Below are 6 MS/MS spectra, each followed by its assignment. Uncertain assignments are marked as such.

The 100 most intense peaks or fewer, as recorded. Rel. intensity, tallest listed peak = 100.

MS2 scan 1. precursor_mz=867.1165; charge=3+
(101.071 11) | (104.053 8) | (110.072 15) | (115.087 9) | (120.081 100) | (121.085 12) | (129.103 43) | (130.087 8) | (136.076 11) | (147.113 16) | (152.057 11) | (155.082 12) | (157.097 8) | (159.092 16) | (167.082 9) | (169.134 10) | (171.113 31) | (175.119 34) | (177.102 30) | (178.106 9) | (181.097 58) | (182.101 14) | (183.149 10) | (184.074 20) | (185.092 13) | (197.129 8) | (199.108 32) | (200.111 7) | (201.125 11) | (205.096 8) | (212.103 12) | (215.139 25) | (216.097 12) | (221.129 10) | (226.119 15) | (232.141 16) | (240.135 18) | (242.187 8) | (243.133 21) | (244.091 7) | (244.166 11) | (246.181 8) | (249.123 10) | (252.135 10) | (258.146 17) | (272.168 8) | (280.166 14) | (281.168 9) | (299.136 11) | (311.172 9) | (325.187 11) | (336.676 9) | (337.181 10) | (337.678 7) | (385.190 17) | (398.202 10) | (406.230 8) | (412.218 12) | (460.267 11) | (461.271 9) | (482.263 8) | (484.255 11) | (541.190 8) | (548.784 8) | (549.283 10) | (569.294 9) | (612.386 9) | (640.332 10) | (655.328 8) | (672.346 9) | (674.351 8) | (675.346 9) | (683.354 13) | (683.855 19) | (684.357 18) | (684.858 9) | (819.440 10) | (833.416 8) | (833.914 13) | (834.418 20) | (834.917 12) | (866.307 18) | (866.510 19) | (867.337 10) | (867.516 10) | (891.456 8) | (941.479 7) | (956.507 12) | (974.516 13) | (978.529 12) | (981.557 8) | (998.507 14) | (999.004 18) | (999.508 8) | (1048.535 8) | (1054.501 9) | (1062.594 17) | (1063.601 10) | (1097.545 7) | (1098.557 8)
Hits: {"GSIINTASVVALVGSAT[Phospho]PQLAYTASK": "65%", "GSIINTASVVALVGS[Phospho]ATPQLAYTASK": "15%", "GSIINTAS[Phospho]VVALVGSATPQLAYTASK": "5%"}
Localization is not certain.
Organism: Neurospora crassa
What each peak is, assuming the first:
- y1, 147.113
- y4, 406.230
- y5, 569.294
- y6, 640.332
- y9, 978.529
- b3, 258.146
- y1-H2O, 129.103
- y1-NH3, 130.087
- y20-H2O++, 998.507
- y20-NH3++, 999.004
- b3-H2O, 240.135
- Q immonium, 101.071
- Y immonium, 136.076
- y20-NH3++ 13C, 999.508

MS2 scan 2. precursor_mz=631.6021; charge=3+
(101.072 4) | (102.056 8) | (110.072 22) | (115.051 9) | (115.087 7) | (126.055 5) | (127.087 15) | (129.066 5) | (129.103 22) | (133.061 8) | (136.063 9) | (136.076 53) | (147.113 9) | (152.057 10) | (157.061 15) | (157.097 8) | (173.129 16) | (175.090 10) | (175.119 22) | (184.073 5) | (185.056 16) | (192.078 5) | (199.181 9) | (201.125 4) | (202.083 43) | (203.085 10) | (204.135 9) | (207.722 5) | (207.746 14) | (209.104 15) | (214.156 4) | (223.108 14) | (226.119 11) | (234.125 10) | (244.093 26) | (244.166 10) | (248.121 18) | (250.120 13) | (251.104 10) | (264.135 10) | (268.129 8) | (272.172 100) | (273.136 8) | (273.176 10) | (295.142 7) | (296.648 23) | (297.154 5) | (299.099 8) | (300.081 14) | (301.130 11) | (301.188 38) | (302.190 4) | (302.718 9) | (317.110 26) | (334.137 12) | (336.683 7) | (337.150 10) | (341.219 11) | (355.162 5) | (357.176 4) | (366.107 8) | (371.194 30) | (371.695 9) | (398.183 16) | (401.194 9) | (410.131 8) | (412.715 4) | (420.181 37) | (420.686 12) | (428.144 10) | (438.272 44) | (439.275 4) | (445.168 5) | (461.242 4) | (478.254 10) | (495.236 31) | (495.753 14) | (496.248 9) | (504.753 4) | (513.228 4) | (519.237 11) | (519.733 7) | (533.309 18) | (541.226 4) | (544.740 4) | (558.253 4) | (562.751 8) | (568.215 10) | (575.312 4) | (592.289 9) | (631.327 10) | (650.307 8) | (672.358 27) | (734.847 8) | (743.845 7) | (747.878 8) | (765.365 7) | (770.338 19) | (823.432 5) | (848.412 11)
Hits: {"SNDQLLSPTS[Phospho]PPHS[Phospho]PR": "95%"}
Organism: Neurospora crassa
What each peak is:
- y1, 175.119
- y2, 272.172
- y5++, 337.150
- y6, 770.338
- y9++, 568.215
- b2, 202.083
- b3, 317.110
- b4, 445.168
- b5, 558.253
- y4-H3PO4, 478.254
- y5-H3PO4, 575.312
- y6-H3PO4, 672.358
- y6-H3PO4++, 336.683
- y7-H3PO4++, 420.181
- y9-H3PO4++, 519.237
- y10-H3PO4++, 562.751
- b2-H2O, 184.073
- b2-NH3, 185.056
- b3-H2O, 299.099
- b3-NH3, 300.081
- b4-NH3, 428.144
- b5-NH3, 541.226
- internal DQL, 357.176
- internal PTS[Phospho], 366.107
- Q immonium, 101.072
- H immonium, 110.072
- b2 13C, 203.085
- y2 13C, 273.176
- y7-H3PO4++ 13C, 420.686

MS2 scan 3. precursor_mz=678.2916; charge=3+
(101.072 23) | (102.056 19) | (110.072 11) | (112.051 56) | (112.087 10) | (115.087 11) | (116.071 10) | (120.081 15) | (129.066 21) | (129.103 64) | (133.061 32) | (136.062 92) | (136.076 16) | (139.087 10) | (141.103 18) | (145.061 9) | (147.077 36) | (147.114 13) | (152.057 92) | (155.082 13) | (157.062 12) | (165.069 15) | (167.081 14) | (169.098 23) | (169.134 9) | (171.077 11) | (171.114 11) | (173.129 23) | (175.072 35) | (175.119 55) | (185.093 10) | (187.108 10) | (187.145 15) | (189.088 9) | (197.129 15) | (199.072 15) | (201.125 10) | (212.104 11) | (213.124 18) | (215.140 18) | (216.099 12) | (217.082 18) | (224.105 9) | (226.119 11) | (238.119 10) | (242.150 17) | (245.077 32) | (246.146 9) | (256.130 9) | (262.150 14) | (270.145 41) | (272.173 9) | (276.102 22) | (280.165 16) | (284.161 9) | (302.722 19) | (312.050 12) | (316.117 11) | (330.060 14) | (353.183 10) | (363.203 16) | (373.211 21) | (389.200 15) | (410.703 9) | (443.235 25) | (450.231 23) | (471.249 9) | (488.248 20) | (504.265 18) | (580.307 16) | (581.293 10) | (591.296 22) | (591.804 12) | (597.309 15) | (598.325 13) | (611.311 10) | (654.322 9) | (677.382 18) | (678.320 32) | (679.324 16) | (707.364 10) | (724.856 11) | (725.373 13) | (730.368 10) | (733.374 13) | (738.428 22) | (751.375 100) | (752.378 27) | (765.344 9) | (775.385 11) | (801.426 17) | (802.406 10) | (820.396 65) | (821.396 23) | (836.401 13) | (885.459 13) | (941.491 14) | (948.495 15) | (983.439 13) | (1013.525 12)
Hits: {"SSLTS[Phospho]GSSSIKS[Phospho]PGFSTSR": "30%", "SSLTSGSSS[Phospho]IKS[Phospho]PGFSTSR": "20%", "SSLTSGSS[Phospho]SIKS[Phospho]PGFSTSR": "20%", "SSLTSGS[Phospho]SSIKS[Phospho]PGFSTSR": "15%"}
Localization is not certain.
Organism: Neurospora crassa
What each peak is, assuming the first:
- y1, 175.119
- y2, 262.150
- y3, 363.203
- y4, 450.231
- y6, 654.322
- y7, 751.375
- b2, 175.072
- b4, 389.200
- y7-H2O, 733.374
- y8-H3PO4, 820.396
- y8-H3PO4++, 410.703
- y9-H3PO4, 948.495
- b2-H2O, 157.062
- b3-H2O, 270.145
- a2, 147.077
- R-NH3 immonium, 112.087
- F immonium, 120.081
- y7 13C, 752.378
- y8-H3PO4 13C, 821.396

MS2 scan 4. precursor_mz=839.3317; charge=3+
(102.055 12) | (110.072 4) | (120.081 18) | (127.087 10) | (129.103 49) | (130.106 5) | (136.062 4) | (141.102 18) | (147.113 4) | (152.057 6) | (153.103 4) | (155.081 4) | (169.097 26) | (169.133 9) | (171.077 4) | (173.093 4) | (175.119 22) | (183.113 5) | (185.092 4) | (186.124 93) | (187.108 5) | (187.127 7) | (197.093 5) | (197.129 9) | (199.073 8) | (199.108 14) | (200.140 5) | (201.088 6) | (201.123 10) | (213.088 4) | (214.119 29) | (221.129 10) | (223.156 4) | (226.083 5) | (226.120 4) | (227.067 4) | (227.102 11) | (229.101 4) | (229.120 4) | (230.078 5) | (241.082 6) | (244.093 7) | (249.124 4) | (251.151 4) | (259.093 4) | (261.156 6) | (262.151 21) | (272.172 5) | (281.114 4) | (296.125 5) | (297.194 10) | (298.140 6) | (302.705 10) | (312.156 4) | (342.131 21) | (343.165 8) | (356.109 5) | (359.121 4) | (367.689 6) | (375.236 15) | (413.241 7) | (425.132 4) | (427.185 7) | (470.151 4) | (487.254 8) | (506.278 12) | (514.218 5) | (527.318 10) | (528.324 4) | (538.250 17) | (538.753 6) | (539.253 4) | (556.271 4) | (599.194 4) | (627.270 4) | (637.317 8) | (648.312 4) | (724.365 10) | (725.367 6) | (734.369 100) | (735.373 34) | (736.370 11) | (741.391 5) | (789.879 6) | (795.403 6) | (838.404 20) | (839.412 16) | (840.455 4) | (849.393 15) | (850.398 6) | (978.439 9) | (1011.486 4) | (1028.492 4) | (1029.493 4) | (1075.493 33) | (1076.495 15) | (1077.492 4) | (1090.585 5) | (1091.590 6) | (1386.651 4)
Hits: {"NVEEDNESDLS[Phospho]EPEDPMMLSR": "90%", "NVEEDNES[Phospho]DLSEPEDPMMLSR": "10%"}
Localization is not certain.
Organism: Neurospora crassa
What each peak is, assuming the first:
- y1, 175.119
- y2, 262.151
- y3, 375.236
- y4, 506.278
- y5, 637.317
- y6, 734.369
- y6++, 367.689
- y7, 849.393
- y8, 978.439
- y9, 1075.493
- y9++, 538.250
- b2, 214.119
- b3, 343.165
- y12-H3PO4, 1386.651
- b2-NH3, 197.093
- a2, 186.124
- internal LS-H2O, 183.113
- internal DP-CO, 185.092
- internal EP-CO, 199.108
- internal LS, 201.123
- internal DP, 213.088
- internal NE-H2O, 226.083
- internal EP, 227.102
- internal PM, 229.101
- internal VE, 229.120
- internal DN, 230.078
- internal EE-H2O, 241.082
- internal NE, 244.093
- internal EE, 259.093
- internal PED, 342.131
- internal EDN, 359.121
- E immonium, 102.055
- a2 13C, 187.127
- y9++ 13C, 538.753
- y9++ 13C2, 539.253
- y6 13C, 735.373
- y6 13C2, 736.370
- y7 13C, 850.398
- y9 13C, 1076.495
- y9 13C2, 1077.492

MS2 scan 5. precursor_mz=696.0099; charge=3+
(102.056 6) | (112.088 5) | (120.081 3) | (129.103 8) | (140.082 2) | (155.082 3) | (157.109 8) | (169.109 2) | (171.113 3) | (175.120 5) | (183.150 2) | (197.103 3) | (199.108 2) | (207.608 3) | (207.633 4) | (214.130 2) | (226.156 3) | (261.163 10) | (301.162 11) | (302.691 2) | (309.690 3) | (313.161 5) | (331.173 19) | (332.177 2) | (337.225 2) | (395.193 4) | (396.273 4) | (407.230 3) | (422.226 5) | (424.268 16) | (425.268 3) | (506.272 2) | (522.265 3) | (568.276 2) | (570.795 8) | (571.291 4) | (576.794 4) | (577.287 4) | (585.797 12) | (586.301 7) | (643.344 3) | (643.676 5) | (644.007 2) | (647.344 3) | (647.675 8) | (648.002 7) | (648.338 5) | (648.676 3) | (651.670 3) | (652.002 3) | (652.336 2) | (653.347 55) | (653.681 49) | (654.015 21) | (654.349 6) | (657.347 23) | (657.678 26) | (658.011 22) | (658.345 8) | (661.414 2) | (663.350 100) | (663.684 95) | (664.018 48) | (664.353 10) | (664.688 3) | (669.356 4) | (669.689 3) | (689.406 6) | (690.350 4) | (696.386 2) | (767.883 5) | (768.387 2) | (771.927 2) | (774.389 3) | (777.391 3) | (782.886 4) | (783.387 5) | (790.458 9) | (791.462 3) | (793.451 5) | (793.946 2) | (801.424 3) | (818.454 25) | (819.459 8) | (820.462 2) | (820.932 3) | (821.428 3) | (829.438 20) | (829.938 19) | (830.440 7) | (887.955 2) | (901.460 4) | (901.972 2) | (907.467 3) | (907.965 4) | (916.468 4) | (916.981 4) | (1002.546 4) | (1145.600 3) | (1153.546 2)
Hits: {"RGPLPPAEPTEQIRDSS[Phospho]R": "70%", "RGPLPPAEPTEQIRDS[Phospho]SR": "30%"}
Localization is not certain.
Organism: Neurospora crassa
What each peak is, assuming the first:
- y1, 175.120
- b2, 214.130
- b4, 424.268
- b5++, 261.163
- b6++, 309.690
- b7, 689.406
- b8, 818.454
- b11, 1145.600
- b14++, 771.927
- b15++, 829.438
- y1-H2O, 157.109
- y3-H3PO4, 331.173
- y7-H3PO4++, 422.226
- y10-H3PO4++, 585.797
- y14-H3PO4++, 782.886
- y16-H3PO4++, 887.955
- y17-H3PO4++, 916.468
- b2-NH3, 197.103
- b8-NH3, 801.424
- b15-NH3++, 820.932
- b17-H3PO4++, 907.467
- a4, 396.273
- a7, 661.414
- a8, 790.458
- prec-H3PO4+++, 663.350
- internal GP, 155.082
- internal PT-CO, 171.113
- internal PT, 199.108
- internal PPAE, 395.193
- E immonium, 102.056
- R-NH3 immonium, 112.088
- y3-H3PO4 13C, 332.177
- b4 13C, 425.268
- y10-H3PO4++ 13C, 586.301
- prec-H3PO4+++ 13C, 663.684
- prec-H3PO4+++ 13C2, 664.018
- prec-H3PO4+++ 13C3, 664.353
- y14-H3PO4++ 13C, 783.387
- a8 13C, 791.462
- b8 13C, 819.459
- b8 13C2, 820.462
- b15-NH3++ 13C, 821.428
- b15++ 13C, 829.938
- b15++ 13C2, 830.440
- b17-H3PO4++ 13C, 907.965

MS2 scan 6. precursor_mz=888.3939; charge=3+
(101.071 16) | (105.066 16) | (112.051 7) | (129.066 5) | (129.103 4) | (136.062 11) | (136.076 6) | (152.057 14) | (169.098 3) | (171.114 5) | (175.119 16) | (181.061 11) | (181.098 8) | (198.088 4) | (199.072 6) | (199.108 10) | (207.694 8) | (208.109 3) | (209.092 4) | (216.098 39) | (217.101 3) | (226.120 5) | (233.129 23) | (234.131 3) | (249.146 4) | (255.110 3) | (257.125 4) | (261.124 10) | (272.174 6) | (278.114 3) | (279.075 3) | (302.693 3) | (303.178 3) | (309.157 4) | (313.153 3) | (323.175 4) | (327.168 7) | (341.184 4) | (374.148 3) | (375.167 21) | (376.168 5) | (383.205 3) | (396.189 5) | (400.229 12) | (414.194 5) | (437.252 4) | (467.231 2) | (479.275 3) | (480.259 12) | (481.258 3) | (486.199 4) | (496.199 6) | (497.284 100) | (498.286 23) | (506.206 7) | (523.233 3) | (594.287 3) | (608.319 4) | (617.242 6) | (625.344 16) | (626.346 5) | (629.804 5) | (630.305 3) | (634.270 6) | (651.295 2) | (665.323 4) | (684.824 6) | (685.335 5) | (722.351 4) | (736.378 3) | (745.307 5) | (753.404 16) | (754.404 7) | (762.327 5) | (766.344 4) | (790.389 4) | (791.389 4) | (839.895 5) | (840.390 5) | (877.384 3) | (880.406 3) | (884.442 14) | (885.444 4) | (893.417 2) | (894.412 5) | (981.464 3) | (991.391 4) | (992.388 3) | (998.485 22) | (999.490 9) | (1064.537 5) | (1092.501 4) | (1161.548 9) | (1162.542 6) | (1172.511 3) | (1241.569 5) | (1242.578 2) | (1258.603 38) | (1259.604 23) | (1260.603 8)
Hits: {"SQPTPTQS[Phospho]AGNGAQPYNMQQPPQR": "50%", "SQPTPT[Phospho]QSAGNGAQPYNMQQPPQR": "30%", "SQPT[Phospho]PTQSAGNGAQPYNMQQPPQR": "20%"}
Localization is not certain.
Organism: Neurospora crassa
What each peak is, assuming the first:
- y1, 175.119
- y2, 303.178
- y3, 400.229
- y4, 497.284
- y4++, 249.146
- y5, 625.344
- y6, 753.404
- y7, 884.442
- y8, 998.485
- y9, 1161.548
- y10, 1258.603
- y10++, 629.804
- b2, 216.098
- b3, 313.153
- y3-NH3, 383.205
- y4-H2O, 479.275
- y4-NH3, 480.259
- y5-NH3, 608.319
- y6-NH3, 736.378
- y8-NH3, 981.464
- y10-NH3, 1241.569
- b2-H2O, 198.088
- b2-NH3, 199.072
- b4-H2O, 396.189
- b6-H2O, 594.287
- b7-H2O, 722.351
- internal AG, 129.066
- internal PT-CO, 171.114
- internal PT-H2O, 181.098
- internal PT, 199.108
- internal QP, 226.120
- internal PY-CO, 233.129
- internal QQ, 257.125
- internal PY, 261.124
- internal YN, 278.114
- internal QPT-H2O, 309.157
- internal QPT, 327.168
- internal NMQ, 374.148
- internal PYN, 375.167
- internal PYNM, 506.206
- internal PYNMQ, 634.270
- internal PYNMQQ, 762.327
- Q immonium, 101.071
- Y immonium, 136.076
- b2 13C, 217.101
- internal PY-CO 13C, 234.131
- internal PYN 13C, 376.168
- y4-NH3 13C, 481.258
- y4 13C, 498.286
- y5 13C, 626.346
- y10++ 13C, 630.305
- y6 13C, 754.404
- y7 13C, 885.444
- y8 13C, 999.490
- y9 13C, 1162.542
- y10-NH3 13C, 1242.578
- y10 13C, 1259.604
- y10 13C2, 1260.603

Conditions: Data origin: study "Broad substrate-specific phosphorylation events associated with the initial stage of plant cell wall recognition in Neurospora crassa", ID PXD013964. This sample is of Neurospora crassa origin. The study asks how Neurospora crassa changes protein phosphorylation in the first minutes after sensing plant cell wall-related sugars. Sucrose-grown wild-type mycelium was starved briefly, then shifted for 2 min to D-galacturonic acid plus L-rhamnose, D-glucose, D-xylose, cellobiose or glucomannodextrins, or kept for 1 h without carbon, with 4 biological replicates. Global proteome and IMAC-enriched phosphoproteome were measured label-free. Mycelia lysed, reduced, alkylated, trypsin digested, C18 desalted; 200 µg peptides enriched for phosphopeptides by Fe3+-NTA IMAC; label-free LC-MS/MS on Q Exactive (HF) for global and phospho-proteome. The proteins had been digested by trypsin.